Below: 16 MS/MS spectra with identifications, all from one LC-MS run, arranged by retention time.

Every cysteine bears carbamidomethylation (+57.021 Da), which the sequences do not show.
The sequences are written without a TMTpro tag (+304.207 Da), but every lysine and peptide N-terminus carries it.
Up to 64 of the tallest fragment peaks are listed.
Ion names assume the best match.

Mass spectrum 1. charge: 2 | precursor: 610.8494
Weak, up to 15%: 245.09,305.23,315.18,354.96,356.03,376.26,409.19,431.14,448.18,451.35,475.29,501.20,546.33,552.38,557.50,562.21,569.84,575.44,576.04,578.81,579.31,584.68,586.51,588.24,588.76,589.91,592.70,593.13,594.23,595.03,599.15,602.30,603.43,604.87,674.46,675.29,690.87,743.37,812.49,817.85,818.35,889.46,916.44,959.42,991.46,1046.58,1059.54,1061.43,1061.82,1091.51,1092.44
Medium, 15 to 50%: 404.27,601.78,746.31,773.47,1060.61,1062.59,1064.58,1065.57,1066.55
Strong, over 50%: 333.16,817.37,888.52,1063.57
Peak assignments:
333.16 → y3
448.18 → y4
675.29 → y7
746.31 → y8
817.37 → y9
409.19 → y9++
404.27 → b1
475.29 → b2
546.33 → b3
674.46 → b5
773.47 → b6
888.52 → b7
959.42 → b8
1046.58 → b9
245.09 → y2-NH3
315.18 → y3-H2O
431.14 → y4-NH3
376.26 → a1
575.44 → a4
601.78 → precursor-H2O++
889.46 → b7 isotope
Candidates:
1. VAAGAVDASR 0.99
Precursor mass error: -0.2 ppm; Cleavages seen: 8 of 9; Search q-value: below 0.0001; Source protein: Glucosamine-6-phosphate deaminase (nagB, A0A291QF97); Position in protein: 51-60

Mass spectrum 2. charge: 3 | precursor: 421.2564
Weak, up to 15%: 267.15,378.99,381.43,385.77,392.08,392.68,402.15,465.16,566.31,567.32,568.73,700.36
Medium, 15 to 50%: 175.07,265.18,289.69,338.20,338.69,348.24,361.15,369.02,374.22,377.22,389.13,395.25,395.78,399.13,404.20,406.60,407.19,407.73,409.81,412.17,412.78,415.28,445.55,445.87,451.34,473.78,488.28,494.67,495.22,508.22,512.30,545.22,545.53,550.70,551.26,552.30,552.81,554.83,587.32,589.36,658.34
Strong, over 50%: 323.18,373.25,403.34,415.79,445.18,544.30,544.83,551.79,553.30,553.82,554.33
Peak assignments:
175.07 → y1
373.25 → y3
488.28 → y4
587.32 → y5
338.20 → b3++
445.18 → b5++
494.67 → b6++
544.30 → b7++
658.34 → b3-NH3
415.28 → precursor-H2O+++
374.22 → y3 isotope
Candidates:
1. VRDVDVVR 0.98
Precursor mass error: -0.1 ppm; Cleavages seen: 5 of 7; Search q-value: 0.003; Source protein: Putative ABC transporter ATP-binding protein (KY5_3245c, A0A291Q9V4); Position in protein: 10-17

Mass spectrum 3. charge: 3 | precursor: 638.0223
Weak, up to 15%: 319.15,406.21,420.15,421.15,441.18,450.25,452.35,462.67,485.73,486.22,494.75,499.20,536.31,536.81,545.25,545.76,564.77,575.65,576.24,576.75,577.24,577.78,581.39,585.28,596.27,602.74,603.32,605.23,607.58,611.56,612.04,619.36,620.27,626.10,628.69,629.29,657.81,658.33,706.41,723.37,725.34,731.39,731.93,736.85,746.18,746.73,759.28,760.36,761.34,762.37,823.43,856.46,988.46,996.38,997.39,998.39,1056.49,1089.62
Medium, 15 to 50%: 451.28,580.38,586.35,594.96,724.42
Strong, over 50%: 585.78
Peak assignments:
451.28 → y1
580.38 → y2
319.15 → y3++
724.42 → y4
823.43 → y5
406.21 → b1
988.46 → b7
1089.62 → b8
545.25 → b8++
594.96 → b9++
731.39 → b12++
619.36 → y3-H2O
620.27 → y3-NH3
706.41 → y4-H2O
536.31 → b8-H2O++
585.78 → b9-H2O++
629.29 → b10-H2O++
452.35 → y1 isotope
581.39 → y2 isotope
725.34 → y4 isotope
Candidates:
1. TPPETSATVSGEK 0.99
Precursor mass error: +0.2 ppm; Cleavages seen: 7 of 12; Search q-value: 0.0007; Source protein: Glycosyl hydrolase (KY5_7052c, A0A291QJS6); Position in protein: 252-264

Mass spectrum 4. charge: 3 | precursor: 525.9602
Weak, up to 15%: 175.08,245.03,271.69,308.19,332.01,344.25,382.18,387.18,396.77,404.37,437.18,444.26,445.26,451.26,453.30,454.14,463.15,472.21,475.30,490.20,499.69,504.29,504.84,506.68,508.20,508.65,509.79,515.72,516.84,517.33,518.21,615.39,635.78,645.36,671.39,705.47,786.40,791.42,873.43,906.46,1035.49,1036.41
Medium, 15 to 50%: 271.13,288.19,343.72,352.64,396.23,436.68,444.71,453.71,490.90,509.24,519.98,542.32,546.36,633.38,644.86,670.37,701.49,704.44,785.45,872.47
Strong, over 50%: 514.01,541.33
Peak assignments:
175.08 → y1
288.19 → y2
387.18 → y3
444.26 → y4
541.33 → y5
670.37 → y6
785.45 → y7
872.47 → y8
436.68 → y8++
472.21 → y9++
515.72 → y10++
404.37 → b1
475.30 → b2
546.36 → b3
633.38 → b4
704.44 → b5
791.42 → b6
396.23 → b6++
906.46 → b7
453.71 → b7++
1035.49 → b8
644.86 → b11++
701.49 → b12++
615.39 → b4-H2O
444.71 → b7-H2O++
509.24 → b8-H2O++
271.13 → y2-NH3 or y5++
518.21 → b8++ or a3
519.98 → precursor-H2O+++
542.32 → y5 isotope
671.39 → y6 isotope
705.47 → b5 isotope
786.40 → y7 isotope
873.43 → y8 isotope
1036.41 → b8 isotope
Candidates:
1. VAASASDEPGVLR 0.99
Precursor mass error: -0.1 ppm; Cleavages seen: 12 of 12; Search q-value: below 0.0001; Source protein: DUF4232 domain-containing protein (KY5_5273c, A0A291QF04); Position in protein: 47-59

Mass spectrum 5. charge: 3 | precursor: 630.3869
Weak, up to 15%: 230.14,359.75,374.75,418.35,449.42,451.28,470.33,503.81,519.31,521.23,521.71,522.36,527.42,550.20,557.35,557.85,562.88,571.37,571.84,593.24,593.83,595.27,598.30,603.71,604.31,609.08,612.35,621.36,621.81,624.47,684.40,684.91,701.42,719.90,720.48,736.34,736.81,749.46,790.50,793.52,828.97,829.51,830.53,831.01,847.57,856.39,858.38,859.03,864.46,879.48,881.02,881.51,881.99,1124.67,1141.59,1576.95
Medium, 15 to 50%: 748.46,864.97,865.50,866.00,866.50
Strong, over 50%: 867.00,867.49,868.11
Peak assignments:
451.28 → y1
522.36 → y2
748.46 → y4
374.75 → y4++
847.57 → y5
736.34 → y11++
418.35 → b1
359.75 → b4++
1141.59 → b8
571.37 → b8++
719.90 → b11++
829.51 → y5-H2O
830.53 → y5-NH3
701.42 → b4-NH3
1124.67 → b8-NH3
749.46 → y4 isotope
Candidates:
1. LSGRPVQVPEAK 0.90
Precursor mass error: -0.1 ppm; Cleavages seen: 6 of 11; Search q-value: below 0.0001; Source protein: Xylulose kinase (xylB, A0A291Q227); Position in protein: 407-418

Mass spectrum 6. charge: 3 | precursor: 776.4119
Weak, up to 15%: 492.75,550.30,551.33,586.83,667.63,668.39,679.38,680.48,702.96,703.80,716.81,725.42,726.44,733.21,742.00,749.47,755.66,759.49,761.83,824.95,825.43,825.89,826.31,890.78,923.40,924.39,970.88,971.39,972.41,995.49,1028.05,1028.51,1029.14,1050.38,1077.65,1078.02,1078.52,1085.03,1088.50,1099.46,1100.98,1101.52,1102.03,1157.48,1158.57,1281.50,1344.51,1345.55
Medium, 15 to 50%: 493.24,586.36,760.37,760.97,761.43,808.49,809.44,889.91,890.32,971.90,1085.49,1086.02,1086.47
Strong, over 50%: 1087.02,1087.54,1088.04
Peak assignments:
550.30 → y4
679.38 → y5
808.49 → y6
923.40 → y7
1157.48 → y9
493.24 → b6++
667.63 → b9++
702.96 → b10++
760.37 → b11++
825.43 → b12++
971.39 → b14++
725.42 → b4-NH3
Candidates:
1. ARPIIEGEYADEEYLVR 0.90
Precursor mass error: +0.4 ppm; Cleavages seen: 8 of 16; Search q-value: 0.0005; Source protein: Transcriptional regulator, TetR family (KY5_7022, A0A291QJP5); Position in protein: 165-181

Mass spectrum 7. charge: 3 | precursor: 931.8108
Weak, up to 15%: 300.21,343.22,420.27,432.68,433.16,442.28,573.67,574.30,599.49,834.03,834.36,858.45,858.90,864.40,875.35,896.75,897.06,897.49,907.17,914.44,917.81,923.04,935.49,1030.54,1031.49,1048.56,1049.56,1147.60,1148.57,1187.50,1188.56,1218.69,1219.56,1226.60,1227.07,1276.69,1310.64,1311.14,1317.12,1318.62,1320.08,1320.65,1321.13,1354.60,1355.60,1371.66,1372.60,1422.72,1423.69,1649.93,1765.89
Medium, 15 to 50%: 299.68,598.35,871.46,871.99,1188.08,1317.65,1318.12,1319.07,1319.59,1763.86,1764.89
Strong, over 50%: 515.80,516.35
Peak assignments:
343.22 → y3
598.35 → y5
299.68 → y5++
1030.54 → y9
515.80 → y9++
1371.66 → y12
1188.08 → y24++
420.27 → b1
864.40 → b7
935.49 → b8
1048.56 → b9
1147.60 → b10
1218.69 → b11
1422.72 → b13
1763.86 → b16
1226.60 → b22++
1310.64 → b24++
858.45 → y7-H2O
1354.60 → y12-NH3
599.49 → y5 isotope
1031.49 → y9 isotope
1049.56 → b9 isotope
1148.57 → b10 isotope
1219.56 → b11 isotope
1372.60 → y12 isotope
1423.69 → b13 isotope
1764.89 → b16 isotope
Candidates:
1. DATSGAGAIVAGFPEDGPYDVRPAR 0.99
Precursor mass error: +1.8 ppm; Cleavages seen: 11 of 24; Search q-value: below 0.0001; Source protein: Putative serine protease (KY5_4342, A0A291QC37); Position in protein: 288-312

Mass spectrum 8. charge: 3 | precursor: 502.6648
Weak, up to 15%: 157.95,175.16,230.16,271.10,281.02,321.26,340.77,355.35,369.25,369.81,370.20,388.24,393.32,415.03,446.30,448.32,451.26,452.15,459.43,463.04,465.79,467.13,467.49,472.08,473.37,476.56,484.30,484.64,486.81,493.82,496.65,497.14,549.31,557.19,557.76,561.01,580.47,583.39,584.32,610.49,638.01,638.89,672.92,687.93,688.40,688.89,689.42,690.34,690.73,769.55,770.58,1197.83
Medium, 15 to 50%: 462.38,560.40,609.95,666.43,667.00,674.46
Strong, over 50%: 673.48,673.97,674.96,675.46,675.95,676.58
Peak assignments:
175.16 → y1
583.39 → y5
769.55 → y6
462.38 → b2++
560.40 → b4++
609.95 → b5++
666.43 → b6++
271.10 → y2-NH3
369.25 → y3-H2O or b1++
584.32 → y5 isotope
770.58 → y6 isotope
Candidates:
1. KWPVVLR 0.90
Precursor mass error: -0.9 ppm; Cleavages seen: 5 of 6; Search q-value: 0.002; Source protein: ABC transporter ATP-binding protein (KY5_2386c, A0A291Q7J4); Position in protein: 20-26

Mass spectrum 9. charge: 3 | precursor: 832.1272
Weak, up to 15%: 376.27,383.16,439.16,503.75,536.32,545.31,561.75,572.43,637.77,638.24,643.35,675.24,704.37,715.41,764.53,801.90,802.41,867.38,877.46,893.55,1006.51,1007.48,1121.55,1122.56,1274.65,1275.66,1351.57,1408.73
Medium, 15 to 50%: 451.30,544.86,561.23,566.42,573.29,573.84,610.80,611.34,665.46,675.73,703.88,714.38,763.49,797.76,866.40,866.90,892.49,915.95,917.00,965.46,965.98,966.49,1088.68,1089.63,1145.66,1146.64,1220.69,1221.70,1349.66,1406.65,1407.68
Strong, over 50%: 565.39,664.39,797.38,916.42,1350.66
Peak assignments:
451.30 → y1
565.39 → y2
664.39 → y3
763.49 → y4
892.49 → y5
1088.68 → y7
544.86 → y7++
1145.66 → y8
573.29 → y8++
1274.65 → y9
637.77 → y9++
376.27 → b1
572.43 → b3
643.35 → b4
714.38 → b5
877.46 → b6
1006.51 → b7
1121.55 → b8
1220.69 → b9
610.80 → b9++
1349.66 → b10
675.24 → b10++
1406.65 → b11
703.88 → b11++
801.90 → b13++
866.90 → b14++
916.42 → b15++
965.98 → b16++
566.42 → y2 isotope
665.46 → y3 isotope
715.41 → b5 isotope
764.53 → y4 isotope
893.55 → y5 isotope
1007.48 → b7 isotope
1089.63 → y7 isotope
1122.56 → b8 isotope
1146.64 → y8 isotope
1275.66 → y9 isotope
Candidates:
1. APVAAYEDVEGPVEVVNK 0.99
Precursor mass error: -0.6 ppm; Cleavages seen: 15 of 17; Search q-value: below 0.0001; Source protein: Homogentisate 1,2-dioxygenase (hmgA, A0A291Q4I3); Position in protein: 238-255

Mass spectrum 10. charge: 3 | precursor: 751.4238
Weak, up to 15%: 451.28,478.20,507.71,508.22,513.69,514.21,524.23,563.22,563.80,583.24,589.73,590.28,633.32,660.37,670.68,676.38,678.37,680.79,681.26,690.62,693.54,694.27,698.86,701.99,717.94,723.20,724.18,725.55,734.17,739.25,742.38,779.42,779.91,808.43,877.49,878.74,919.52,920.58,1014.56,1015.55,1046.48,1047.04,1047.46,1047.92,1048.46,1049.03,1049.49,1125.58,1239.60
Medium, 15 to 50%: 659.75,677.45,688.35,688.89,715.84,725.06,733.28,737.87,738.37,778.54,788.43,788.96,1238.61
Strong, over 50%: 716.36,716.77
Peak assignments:
451.28 → y1
677.45 → y3
778.54 → y4
877.49 → y5
1014.56 → y6
808.43 → b5
513.69 → b7++
1125.58 → b8
1238.61 → b9
688.35 → b10++
737.87 → b11++
788.43 → b12++
660.37 → y3-NH3
678.37 → y3 isotope
779.42 → y4 isotope
1015.55 → y6 isotope
1239.60 → b9 isotope
Candidates:
1. GAPYDFAVIHVTPEK 0.99
Precursor mass error: -0.1 ppm; Cleavages seen: 8 of 14; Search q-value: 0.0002

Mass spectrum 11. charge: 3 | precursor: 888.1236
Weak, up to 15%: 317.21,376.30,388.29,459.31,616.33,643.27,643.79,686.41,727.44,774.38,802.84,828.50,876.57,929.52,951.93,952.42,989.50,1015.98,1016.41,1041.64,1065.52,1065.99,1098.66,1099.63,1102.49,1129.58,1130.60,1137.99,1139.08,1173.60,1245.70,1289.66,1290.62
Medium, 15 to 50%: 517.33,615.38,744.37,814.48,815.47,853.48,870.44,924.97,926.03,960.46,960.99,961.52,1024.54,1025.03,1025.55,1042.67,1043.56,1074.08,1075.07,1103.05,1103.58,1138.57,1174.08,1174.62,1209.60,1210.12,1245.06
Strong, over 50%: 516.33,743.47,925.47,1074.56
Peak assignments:
317.21 → y3
388.29 → y4
459.31 → y5
516.33 → y6
615.38 → y7
686.41 → y8
743.47 → y9
814.48 → y10
1041.64 → y12
1098.66 → y13
643.79 → y15++
376.30 → b1
727.44 → b4
828.50 → b5
929.52 → b6
1042.67 → b7
1289.66 → b9
924.97 → b15++
1074.08 → b19++
1103.05 → b20++
1137.99 → b21++
1174.08 → b22++
1209.60 → b23++
1024.54 → b18++ or b7-H2O
517.33 → y6 isotope
616.33 → y7 isotope
744.37 → y9 isotope
815.47 → y10 isotope
1043.56 → b7 isotope
1099.63 → y13 isotope
1290.62 → b9 isotope
Candidates:
1. AFGFTTLSCSSTGNLAGAVGAAAAR 0.99
Precursor mass error: -0.6 ppm; Cleavages seen: 18 of 24; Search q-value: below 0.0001

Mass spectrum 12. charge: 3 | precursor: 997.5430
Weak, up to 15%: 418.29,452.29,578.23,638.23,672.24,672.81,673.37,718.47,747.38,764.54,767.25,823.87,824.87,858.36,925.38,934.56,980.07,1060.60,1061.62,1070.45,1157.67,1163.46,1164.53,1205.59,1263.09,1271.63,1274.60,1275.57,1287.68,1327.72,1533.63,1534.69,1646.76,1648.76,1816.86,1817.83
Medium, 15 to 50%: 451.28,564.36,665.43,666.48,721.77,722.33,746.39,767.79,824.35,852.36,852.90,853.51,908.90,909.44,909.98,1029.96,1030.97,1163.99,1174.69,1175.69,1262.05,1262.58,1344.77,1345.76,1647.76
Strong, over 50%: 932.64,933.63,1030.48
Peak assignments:
451.28 → y1
564.36 → y2
665.43 → y3
764.54 → y4
932.64 → y6
1060.60 → y7
1174.69 → y8
1344.77 → y10
673.37 → y10++
418.29 → b1
578.23 → b2
746.39 → b4
1274.60 → b9
1533.63 → b11
767.79 → b11++
1646.76 → b12
824.35 → b12++
852.90 → b13++
1816.86 → b14
909.44 → b14++
1030.48 → b16++
1163.99 → b19++
1157.67 → y8-NH3
1327.72 → y10-NH3
1205.59 → b20-H2O++ or b20-NH3++
452.29 → y1 isotope
666.48 → y3 isotope
747.38 → b4 isotope
933.63 → y6 isotope
1061.62 → y7 isotope
1175.69 → y8 isotope
1275.57 → b9 isotope
1534.69 → b11 isotope
Candidates:
1. LCPAPCEAACVLGINQPAVTIK 0.99
Precursor mass error: +0.8 ppm; Cleavages seen: 14 of 21; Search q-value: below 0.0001; Source protein: Glutamate synthase [NADPH] small chain (KY5_2000c, A0A291Q648); Position in protein: 97-118

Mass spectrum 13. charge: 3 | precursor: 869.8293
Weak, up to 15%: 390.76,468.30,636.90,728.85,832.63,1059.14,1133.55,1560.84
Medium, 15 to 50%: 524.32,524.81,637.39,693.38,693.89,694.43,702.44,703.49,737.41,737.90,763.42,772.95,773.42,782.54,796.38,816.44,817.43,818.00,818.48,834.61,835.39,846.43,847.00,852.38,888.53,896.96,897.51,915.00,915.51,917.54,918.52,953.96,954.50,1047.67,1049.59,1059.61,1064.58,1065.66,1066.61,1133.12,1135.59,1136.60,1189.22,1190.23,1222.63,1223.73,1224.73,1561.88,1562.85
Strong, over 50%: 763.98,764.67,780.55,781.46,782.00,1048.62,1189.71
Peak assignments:
702.44 → y6
816.44 → y7
917.54 → y8
1064.58 → y9
1135.59 → y10
1222.63 → y11
1560.84 → y15
915.00 → y18++
780.55 → b5
390.76 → b5++
1047.67 → b8
524.81 → b8++
636.90 → b11++
693.89 → b12++
737.41 → b13++
846.43 → b15++
896.96 → b16++
953.96 → b17++
763.42 → b14-H2O++ or b5-NH3
Candidates:
1. HAPAVPGLPGALSAFTNPIFLGR 0.90
Precursor mass error: +0.1 ppm; Cleavages seen: 9 of 22; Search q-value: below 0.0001; Source protein: Putative secreted protein (KY5_3505, A0A291QAL8); Position in protein: 507-529

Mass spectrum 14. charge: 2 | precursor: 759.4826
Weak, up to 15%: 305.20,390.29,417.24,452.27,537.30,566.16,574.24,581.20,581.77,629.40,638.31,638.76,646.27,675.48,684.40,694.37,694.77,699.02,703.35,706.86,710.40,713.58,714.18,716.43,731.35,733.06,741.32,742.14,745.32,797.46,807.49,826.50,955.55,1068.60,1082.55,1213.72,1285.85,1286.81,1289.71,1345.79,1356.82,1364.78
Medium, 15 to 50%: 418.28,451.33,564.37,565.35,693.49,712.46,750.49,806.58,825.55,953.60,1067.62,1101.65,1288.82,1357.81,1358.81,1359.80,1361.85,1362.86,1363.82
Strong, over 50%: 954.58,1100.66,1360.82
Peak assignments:
451.33 → y1
564.37 → y2
693.49 → y3
806.58 → y4
953.60 → y5
1100.66 → y6
418.28 → b1
565.35 → b2
712.46 → b3
825.55 → b4
954.58 → b5
1067.62 → b6
675.48 → y3-H2O
390.29 → a1
537.30 → a2
684.40 → a3
750.49 → precursor-H2O++
452.27 → y1 isotope
566.16 → b2 isotope
713.58 → b3 isotope
826.50 → b4 isotope
955.55 → b5 isotope
1068.60 → b6 isotope
1101.65 → y6 isotope
Candidates:
1. IFFLELK 0.99
Precursor mass error: -0.5 ppm; Cleavages seen: 6 of 6; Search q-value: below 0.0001

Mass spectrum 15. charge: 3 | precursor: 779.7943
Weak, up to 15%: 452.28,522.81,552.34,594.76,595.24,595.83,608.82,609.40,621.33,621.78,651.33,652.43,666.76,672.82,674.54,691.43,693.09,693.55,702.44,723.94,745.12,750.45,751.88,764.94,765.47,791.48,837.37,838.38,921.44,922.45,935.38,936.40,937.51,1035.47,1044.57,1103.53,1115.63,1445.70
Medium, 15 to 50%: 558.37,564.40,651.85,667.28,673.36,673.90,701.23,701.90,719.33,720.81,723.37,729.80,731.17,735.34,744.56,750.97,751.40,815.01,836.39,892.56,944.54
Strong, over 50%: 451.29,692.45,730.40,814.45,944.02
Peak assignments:
451.29 → y1
564.40 → y2
692.45 → y3
791.48 → y4
892.56 → y5
1044.57 → b7
1115.63 → b8
558.37 → b8++
667.28 → b10++
1445.70 → b11
723.37 → b11++
944.02 → b15++
764.94 → b12-H2O++
814.45 → b13-H2O++
452.28 → y1 isotope
Candidates:
1. GLEIVDLACGITVQLK 0.90
Precursor mass error: -1.0 ppm; Cleavages seen: 8 of 15; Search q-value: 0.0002; Source protein: methylmalonate-semialdehyde dehydrogenase (CoA acylating) (KY5_2882c, A0A291Q7Y1); Position in protein: 106-121

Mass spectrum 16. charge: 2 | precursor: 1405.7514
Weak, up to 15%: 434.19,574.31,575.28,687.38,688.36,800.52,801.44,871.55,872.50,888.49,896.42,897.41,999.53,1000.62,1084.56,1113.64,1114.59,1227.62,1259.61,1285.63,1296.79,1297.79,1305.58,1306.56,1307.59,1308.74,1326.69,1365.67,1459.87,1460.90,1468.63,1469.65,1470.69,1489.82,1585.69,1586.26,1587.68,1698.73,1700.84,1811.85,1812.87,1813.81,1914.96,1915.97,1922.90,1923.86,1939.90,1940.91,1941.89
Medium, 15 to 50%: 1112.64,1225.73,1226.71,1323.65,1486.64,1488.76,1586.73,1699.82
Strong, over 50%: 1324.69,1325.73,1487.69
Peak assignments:
434.19 → y4
896.42 → y8
1323.65 → y12
1486.64 → y13
1585.69 → y14
1698.73 → y15
1811.85 → y16
574.31 → b3
687.38 → b4
800.52 → b5
871.55 → b6
999.53 → b7
1225.73 → b9
1324.69 → b10
1487.69 → b11
1914.96 → b15
1305.58 → y12-H2O
1306.56 → y12-NH3
1468.63 → y13-H2O
1459.87 → a11
1112.64 → b8 or y10
575.28 → b3 isotope
688.36 → b4 isotope
801.44 → b5 isotope
872.50 → b6 isotope
897.41 → y8 isotope
1000.62 → b7 isotope
1307.59 → y12-NH3 isotope
1325.73 → b10 isotope
1488.76 → b11 isotope
Candidates:
1. GPDILAQLLVYPNTDYLADTASR 0.99
Precursor mass error: +2.1 ppm; Cleavages seen: 11 of 22; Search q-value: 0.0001; Source protein: Esterase/lipase/thioesterase (KY5_6711c, A0A291QJ27); Position in protein: 175-197

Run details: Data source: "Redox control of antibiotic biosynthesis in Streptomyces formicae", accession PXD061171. The sample was obtained from Streptomyces formicae. Sample conditions: material: whole-cell biomass; medium: SFM agar; time: 5 days growth. The proteins were cleaved with trypsin. Measured on Orbitrap Eclipse (CID). Fragments were measured at unit resolution, so match them within 0.5 m/z.